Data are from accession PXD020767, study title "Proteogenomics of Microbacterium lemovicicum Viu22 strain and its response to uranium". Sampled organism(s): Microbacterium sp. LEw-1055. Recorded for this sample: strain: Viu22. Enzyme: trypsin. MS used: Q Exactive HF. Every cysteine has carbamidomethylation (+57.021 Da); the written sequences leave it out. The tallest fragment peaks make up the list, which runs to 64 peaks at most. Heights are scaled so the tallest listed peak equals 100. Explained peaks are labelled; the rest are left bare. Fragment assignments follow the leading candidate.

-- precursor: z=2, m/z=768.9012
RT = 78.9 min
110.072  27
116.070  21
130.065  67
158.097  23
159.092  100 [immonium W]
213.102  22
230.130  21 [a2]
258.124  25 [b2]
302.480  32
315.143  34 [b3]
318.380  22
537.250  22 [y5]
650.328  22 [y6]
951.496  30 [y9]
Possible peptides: {"WAGATVISTISSESK": "strong"}
Calculated mass: 1535.7831 Da
Error: +3.1 ppm
Explained intensity: 54%
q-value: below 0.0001
Residues the ladder does not order: W1-A2, A4-V6, I7-T9, S11-K15